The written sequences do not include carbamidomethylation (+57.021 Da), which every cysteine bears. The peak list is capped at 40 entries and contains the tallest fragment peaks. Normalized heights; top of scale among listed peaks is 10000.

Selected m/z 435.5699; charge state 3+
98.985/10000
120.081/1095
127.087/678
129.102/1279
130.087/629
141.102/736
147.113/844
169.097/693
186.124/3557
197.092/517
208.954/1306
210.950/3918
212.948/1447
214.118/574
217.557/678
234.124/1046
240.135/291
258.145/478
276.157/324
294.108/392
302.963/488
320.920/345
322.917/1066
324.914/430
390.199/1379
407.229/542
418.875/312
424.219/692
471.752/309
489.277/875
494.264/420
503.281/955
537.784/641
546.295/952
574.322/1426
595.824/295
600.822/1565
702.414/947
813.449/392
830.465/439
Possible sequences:
  NVNFQKAINEK, 0.99
Calculated mass: 1303.6884 Da
Cleavages seen: 10 of 10
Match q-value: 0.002
Peak labels: 186.124 (a2) | 574.322 (y5) | 390.199 (y3) | 129.102 (y1-18) | 120.081 (immonium F) | 503.281 (y4) | 546.295 (y9(2+)) | 702.414 (y6) | 489.277 (y8(2+)) | 147.113 (y1) | 537.784 (y9-17(2+)) | 130.087 (y1-17) | 214.118 (b2) | 407.229 (y7-17(2+)) | 197.092 (b2-17) | 258.145 (y2-18) | 830.465 (y7) | 813.449 (y7-17) | 276.157 (y2) | 595.824 (y10(2+))

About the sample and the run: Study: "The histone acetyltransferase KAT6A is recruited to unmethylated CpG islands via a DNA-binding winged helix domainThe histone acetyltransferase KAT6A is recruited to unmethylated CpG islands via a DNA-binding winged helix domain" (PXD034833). Sample organism: Homo sapiens. Experimental condition: strain: HEK293; material: cells; extract: FLAG immunoprecipitation. Enzymatic digestion was performed using trypsin. Instrument: Q Exactive HF, HCD.